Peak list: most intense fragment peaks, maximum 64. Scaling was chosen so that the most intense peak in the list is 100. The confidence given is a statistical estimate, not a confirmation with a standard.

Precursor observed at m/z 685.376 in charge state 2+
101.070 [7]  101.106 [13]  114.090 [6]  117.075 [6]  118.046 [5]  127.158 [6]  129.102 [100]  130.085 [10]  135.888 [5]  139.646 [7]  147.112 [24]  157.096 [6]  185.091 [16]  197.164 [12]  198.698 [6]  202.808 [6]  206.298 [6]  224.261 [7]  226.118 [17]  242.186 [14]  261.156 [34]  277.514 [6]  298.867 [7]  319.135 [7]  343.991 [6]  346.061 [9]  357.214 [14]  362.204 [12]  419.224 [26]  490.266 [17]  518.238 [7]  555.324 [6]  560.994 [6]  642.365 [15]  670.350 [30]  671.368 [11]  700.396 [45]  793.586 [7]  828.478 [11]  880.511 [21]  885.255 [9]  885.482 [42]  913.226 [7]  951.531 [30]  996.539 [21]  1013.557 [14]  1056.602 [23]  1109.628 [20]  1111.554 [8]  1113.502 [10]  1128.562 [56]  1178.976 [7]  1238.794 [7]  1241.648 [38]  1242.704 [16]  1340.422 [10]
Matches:
#1 KLDQGGAPLAGTNK 99%
Theoretical neutral mass: 1368.7361 Da
Intensity explained: 60%
Protein: Fructose-bisphosphate aldolase B (ALDOB, P05062)
Location: 108-121
Precursor neutral mass: 1368.737 Da
Order not fixed by the main ion series: G5-A7, P8-L9
Fragment matches: {"101.070": "Imm-Q", "101.106": "a1", "129.102": "y1-H2O", "130.085": "y1-NH3", "147.112": "y1", "226.118": "internal GAP", "242.186": "b2", "261.156": "y2", "357.214": "b3", "362.204": "y3", "419.224": "y4", "490.266": "y5", "670.350": "b7", "700.396": "y7", "885.482": "y10", "951.531": "b10", "1111.554": "y12-NH3", "1128.562": "y12", "1241.648": "y13"}

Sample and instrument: Source organism: Homo sapiens. Fragmentation type: HCD.